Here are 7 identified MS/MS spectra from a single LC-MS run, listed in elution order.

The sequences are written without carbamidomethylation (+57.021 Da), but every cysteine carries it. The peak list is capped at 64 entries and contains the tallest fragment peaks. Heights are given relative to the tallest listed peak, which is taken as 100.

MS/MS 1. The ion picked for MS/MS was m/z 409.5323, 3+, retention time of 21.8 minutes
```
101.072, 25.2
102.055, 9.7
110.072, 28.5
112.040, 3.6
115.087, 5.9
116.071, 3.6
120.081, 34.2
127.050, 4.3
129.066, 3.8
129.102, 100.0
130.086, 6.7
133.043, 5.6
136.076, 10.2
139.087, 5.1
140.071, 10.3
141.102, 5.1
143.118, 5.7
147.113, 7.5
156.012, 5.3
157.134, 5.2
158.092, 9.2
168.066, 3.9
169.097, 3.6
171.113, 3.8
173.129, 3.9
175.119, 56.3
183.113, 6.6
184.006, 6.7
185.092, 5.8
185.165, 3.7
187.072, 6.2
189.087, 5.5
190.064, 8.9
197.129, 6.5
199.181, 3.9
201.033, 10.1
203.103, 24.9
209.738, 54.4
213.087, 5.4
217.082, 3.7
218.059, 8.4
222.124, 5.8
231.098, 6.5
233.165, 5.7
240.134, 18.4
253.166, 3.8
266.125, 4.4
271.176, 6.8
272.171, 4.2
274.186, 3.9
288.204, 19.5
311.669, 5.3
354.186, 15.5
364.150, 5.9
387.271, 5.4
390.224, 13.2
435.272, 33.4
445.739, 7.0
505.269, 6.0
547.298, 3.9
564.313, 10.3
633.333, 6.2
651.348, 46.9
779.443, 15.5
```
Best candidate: GCTEKSEFIR
Probability correct: 0.99
Also possible: none found
Share of listed intensity explained: 39%
Identified fragments:
y1 175.119
y2 288.204
y3 435.272
y4 564.313
y5 651.348
y6 779.443
y6²⁺ 390.224
y8²⁺ 505.269
b2 218.059
y1-NH3 158.092
y2-NH3 271.176
y5-H2O 633.333
y7-H2O²⁺ 445.739
a2 190.064
int SEF 364.150
imm(E) 102.055
imm(F) 120.081
imm(C(cam)) 133.043

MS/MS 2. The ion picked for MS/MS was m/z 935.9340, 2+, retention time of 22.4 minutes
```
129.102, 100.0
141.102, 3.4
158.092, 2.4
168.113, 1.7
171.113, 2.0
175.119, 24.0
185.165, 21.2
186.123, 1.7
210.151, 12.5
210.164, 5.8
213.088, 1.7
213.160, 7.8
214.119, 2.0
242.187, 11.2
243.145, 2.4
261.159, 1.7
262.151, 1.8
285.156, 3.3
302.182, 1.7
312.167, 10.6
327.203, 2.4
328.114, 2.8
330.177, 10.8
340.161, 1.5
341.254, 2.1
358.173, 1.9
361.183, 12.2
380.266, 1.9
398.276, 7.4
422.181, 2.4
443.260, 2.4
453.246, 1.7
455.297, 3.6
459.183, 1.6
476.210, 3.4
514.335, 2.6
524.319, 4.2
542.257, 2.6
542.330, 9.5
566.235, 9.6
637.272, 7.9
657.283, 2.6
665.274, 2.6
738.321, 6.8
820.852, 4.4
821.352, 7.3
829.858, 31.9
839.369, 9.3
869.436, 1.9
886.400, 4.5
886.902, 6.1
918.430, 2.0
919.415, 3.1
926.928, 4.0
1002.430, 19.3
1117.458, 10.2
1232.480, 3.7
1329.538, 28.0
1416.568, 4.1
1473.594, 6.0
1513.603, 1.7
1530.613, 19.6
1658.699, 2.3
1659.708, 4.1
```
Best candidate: VLKGGSPDDYTTAGSCSR
Probability correct: 0.99
Also possible: none found
Share of listed intensity explained: 63%
Identified fragments:
y1 175.119
y2 262.151
y3 422.181
y5 566.235
y6 637.272
y7 738.321
y8 839.369
y9 1002.430
y10 1117.458
y11 1232.480
y12 1329.538
y12²⁺ 665.274
y13 1416.568
y14 1473.594
y15 1530.613
y16 1658.699
y16²⁺ 829.858
y17²⁺ 886.400
b2 213.160
b3 341.254
b4 398.276
b5 455.297
b6 542.330
b9 869.436
y1-NH3 158.092
y8-H2O 821.352
y16-H2O²⁺ 820.852
b4-H2O 380.266
b6-H2O 524.319
a2 185.165
a6 514.335
parent-H2O²⁺ 926.928
int KG 186.123
int PD 213.088
int LK 242.187
int KGG 243.145
int PDD 328.114
int KGGS 330.177
y17²⁺ iso1 886.902
y16 iso1 1659.708

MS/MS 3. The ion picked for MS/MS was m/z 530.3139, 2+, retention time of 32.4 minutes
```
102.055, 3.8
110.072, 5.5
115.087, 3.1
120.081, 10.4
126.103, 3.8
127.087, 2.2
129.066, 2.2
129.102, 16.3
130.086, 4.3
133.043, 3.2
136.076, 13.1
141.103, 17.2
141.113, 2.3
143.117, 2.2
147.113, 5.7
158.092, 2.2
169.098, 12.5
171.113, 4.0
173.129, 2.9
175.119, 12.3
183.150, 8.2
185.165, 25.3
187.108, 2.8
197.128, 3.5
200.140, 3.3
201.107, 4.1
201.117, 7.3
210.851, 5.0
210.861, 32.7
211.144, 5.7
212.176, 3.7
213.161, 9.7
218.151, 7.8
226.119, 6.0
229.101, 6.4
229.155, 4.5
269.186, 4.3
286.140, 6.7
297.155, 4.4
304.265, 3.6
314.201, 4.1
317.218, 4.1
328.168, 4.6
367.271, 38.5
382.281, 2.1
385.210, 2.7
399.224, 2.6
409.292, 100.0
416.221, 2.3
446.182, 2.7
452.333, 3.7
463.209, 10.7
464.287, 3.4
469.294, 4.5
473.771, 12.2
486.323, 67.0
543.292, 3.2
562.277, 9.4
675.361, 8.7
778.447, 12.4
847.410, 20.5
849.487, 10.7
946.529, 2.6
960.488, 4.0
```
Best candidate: IPAGASVFVAK
Probability correct: 0.90
Also possible: none found
Share of listed intensity explained: 17%
Identified fragments:
y1 147.113
y2 218.151
y3 317.218
y4 464.287
y8 778.447
y9 849.487
y10 946.529
y10²⁺ 473.771
b2 211.144
y1-H2O 129.102
y1-NH3 130.086
y2-H2O 200.140
a2 183.150
imm(F) 120.081
Apparently also in the isolation window: VLGDLVGACR, charge 2, m/z 530.29; its peaks: y1 175.119, b2 213.161, b4 385.210, y4 463.209, y5 562.277, y6 675.361, y8 847.410, y9 960.488

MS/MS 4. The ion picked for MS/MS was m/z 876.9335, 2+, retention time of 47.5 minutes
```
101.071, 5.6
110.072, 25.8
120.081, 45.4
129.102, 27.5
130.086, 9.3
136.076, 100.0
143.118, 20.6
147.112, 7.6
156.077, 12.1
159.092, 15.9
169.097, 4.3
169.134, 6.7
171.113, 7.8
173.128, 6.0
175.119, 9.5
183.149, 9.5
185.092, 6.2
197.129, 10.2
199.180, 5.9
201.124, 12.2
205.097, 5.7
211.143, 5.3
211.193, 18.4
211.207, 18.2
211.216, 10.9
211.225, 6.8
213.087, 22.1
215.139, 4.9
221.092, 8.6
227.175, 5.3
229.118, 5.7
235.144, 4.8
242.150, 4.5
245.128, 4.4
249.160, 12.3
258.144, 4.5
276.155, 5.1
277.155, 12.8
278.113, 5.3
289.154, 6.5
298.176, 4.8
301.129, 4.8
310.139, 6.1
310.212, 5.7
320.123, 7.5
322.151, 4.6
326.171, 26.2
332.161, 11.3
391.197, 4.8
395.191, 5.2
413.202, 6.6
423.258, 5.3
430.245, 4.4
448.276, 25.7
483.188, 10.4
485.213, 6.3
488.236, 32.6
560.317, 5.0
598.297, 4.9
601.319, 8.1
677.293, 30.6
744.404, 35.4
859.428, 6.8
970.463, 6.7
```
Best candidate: GLYGFDIQDPSHYLK
Probability correct: 0.99
Also possible: none found
Share of listed intensity explained: 44%
Identified fragments:
y1 147.112
y3 423.258
y4 560.317
y6 744.404
y7 859.428
b2 171.113
b4 391.197
y1-H2O 129.102
y1-NH3 130.086
y8-NH3 970.463
a2 143.118
int GFD 320.123
int PSH 322.151
int YGFD 483.188
int PSHY 485.213
int PSHYL 598.297
imm(Q) 101.071
imm(H) 110.072
imm(F) 120.081
imm(Y) 136.076

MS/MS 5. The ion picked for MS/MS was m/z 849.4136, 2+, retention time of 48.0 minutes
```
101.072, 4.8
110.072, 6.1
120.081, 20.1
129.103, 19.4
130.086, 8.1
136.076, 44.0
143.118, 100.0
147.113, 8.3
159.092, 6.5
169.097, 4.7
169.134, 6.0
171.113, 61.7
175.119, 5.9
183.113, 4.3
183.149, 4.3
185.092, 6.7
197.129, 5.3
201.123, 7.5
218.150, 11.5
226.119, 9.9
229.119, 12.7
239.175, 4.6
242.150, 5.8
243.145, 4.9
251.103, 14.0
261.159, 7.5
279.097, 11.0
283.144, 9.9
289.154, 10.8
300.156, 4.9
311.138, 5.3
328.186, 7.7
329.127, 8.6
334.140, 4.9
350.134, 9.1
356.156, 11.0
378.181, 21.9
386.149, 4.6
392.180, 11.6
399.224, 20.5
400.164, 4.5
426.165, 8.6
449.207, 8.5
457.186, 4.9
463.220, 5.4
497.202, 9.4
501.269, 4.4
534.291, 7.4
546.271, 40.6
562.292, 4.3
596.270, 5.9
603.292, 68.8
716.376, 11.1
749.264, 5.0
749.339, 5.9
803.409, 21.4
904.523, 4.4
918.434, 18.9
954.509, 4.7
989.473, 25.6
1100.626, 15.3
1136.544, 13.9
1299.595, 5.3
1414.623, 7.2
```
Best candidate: AVIDYFADSLGPACAK
Probability correct: 0.99
Also possible: none found
Share of listed intensity explained: 80%
Identified fragments:
y1 147.113
y2 218.150
y3 378.181
y5 546.271
y6 603.292
y7 716.376
y8 803.409
y9 918.434
y10 989.473
y11 1136.544
y12 1299.595
y13 1414.623
b2 171.113
b4 399.224
b5 562.292
y1-H2O 129.103
y1-NH3 130.086
y2-NH3 201.123
a2 143.118
a5 534.291
int PA 169.097
int GPA 226.119
int ID 229.119
int DY-CO 251.103
int DY 279.097
int YF-CO 283.144
int YF 311.138
int VID 328.186
int PAC 329.127
int FAD 334.140
int GPAC 386.149
int IDY 392.180
int PACA 400.164
int DYF 426.165
int DYFA 497.202
imm(F) 120.081
imm(Y) 136.076

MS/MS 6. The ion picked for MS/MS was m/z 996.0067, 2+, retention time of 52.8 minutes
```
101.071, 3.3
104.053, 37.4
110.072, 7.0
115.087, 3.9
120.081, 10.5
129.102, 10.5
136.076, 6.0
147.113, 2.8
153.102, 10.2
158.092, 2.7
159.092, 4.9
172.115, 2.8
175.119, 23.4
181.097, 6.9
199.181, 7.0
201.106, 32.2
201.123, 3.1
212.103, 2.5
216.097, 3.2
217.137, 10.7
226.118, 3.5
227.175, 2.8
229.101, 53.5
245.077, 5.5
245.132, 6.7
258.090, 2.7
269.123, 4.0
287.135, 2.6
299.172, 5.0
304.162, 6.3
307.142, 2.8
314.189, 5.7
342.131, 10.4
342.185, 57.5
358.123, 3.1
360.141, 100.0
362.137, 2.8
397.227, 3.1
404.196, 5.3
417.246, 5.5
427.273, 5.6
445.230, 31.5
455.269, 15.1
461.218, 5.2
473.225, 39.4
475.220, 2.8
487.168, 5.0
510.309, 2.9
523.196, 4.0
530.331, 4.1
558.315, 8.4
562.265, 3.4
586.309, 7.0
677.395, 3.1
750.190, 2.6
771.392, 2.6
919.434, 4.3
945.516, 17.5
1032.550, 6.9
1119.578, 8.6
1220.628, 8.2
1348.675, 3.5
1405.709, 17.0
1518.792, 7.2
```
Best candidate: MPMIIGQTSSPGNFLLER
Probability correct: 0.99
Also possible: none found
Share of listed intensity explained: 81%
Identified fragments:
y1 175.119
y2 304.162
y3 417.246
y4 530.331
y5 677.395
y8 945.516
y9 1032.550
y10 1119.578
y11 1220.628
y12 1348.675
y13 1405.709
y14 1518.792
b2 229.101
b3 360.141
b4 473.225
b5 586.309
b7 771.392
y1-NH3 158.092
y2-NH3 287.135
b3-H2O 342.131
a2 201.106
a4 445.230
a5 558.315
int II-CO 199.181
int MI-CO 217.137
int II 227.175
int MI 245.132
int PGN 269.123
int IGQ 299.172
int PMI 342.185
int PMII 455.269
imm(Q) 101.071
imm(M) 104.053
imm(F) 120.081

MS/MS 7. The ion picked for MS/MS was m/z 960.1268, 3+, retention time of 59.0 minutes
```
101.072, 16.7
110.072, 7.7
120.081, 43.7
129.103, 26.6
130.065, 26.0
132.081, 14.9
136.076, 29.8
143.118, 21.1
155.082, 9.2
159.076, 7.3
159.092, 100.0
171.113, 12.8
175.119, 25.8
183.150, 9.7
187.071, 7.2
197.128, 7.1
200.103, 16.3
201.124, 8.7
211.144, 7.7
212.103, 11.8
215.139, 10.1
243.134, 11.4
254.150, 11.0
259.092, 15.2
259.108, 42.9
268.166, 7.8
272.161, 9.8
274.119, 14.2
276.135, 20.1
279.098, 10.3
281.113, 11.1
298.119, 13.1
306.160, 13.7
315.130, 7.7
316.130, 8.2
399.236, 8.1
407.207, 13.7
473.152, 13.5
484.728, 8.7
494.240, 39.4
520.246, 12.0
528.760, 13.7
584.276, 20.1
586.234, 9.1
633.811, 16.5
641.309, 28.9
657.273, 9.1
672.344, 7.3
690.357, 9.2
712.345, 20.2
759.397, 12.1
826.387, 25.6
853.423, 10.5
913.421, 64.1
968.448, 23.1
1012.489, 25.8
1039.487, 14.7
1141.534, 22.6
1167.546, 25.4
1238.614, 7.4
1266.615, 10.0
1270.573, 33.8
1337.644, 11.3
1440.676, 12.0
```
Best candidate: ELRYQYDAQVATGIEEVSNAFSTMR
Probability correct: 0.99
Also possible: none found
Share of listed intensity explained: 65%
Identified fragments:
y1 175.119
y2 306.160
y3 407.207
y4 494.240
y5 641.309
y6 712.345
y7 826.387
y8 913.421
y9 1012.489
y10 1141.534
y11 1270.573
y13 1440.676
b2 243.134
b3 399.236
b5 690.357
b6 853.423
b7 968.448
b7²⁺ 484.728
b8 1039.487
b8²⁺ 520.246
b9 1167.546
b9²⁺ 584.276
b10 1266.615
b10²⁺ 633.811
b11 1337.644
b5-H2O 672.344
a2 215.139
a10 1238.614
int VA-CO 143.118
int TG 159.076
int VA 171.113
int DA 187.071
int AQ 200.103
int VAT-H2O 254.150
int EE 259.092
int VAT 272.161
int YD 279.098
int DAQ 315.130
imm(Q) 101.072
imm(F) 120.081
imm(Y) 136.076

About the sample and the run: Sampled organism(s): Macrostomum lignano. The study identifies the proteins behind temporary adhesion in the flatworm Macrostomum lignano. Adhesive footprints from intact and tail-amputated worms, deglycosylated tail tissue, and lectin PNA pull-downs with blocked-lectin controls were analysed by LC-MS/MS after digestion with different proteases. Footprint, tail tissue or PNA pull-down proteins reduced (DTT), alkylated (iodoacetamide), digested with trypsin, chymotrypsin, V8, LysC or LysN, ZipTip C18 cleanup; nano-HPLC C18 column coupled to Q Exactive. Sample conditions: strain: DV1. The protease used was trypsin. Tandem mass spectra were obtained on Q Exactive by means of HCD fragmentation.